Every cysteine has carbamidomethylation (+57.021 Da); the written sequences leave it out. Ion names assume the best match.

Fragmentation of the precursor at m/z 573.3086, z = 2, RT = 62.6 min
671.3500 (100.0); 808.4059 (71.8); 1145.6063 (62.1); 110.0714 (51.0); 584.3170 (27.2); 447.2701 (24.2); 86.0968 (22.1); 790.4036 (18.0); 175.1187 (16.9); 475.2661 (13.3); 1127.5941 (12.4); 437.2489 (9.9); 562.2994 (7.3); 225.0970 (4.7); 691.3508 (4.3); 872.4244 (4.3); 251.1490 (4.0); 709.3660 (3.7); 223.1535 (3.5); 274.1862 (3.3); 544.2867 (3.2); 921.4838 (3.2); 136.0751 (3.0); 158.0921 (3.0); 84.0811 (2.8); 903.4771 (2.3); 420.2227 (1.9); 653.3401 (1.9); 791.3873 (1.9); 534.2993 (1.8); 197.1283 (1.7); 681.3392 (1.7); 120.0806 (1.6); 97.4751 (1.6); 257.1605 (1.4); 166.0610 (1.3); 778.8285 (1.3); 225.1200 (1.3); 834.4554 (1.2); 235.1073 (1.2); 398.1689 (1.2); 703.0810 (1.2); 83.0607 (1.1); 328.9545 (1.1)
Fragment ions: L/I immonium (86.0968) | H immonium (110.0714) | F immonium (120.0806) | Y immonium (136.0751) | y1-NH3 (158.0921) | y1 (175.1187) | a2 (197.1283) | internal LH-CO (223.1535) | internal HS (225.0970) | b2 (225.1200) | internal SF (235.1073) | internal LH (251.1490) | y2-NH3 (257.1605) | y2 (274.1862) | internal SFY (398.1689) | y3-NH3 (420.2227) | y3 (437.2489) | a4 (447.2701) | b4 (475.2661) | a5 (534.2993) | b5-H2O (544.2867) | b5 (562.2994) | y4 (584.3170) | y5-H2O (653.3401) | y5 (671.3500) | b6-H2O (691.3508) | b6 (709.3660) | y6-H2O (790.4036) | y6-NH3 (791.3873) | y6 (808.4059) | b7 (872.4244) | y7-H2O (903.4771) | y7 (921.4838) | parent (1145.6063)
Peptide: [-17.0265]-QLLHSFYVR, secure, 99%
Modifications: cyclisation to pyroglutamate on the N-terminus
Error: -0.2 ppm
Explained intensity: 95%
Taxon: Paramecium tetraurelia
Order not fixed by the main ion series: Q1-L2

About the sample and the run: The sample is from Paramecium tetraurelia. Proteins were proteolysed with trypsin. Data acquired on timsTOF Pro 2.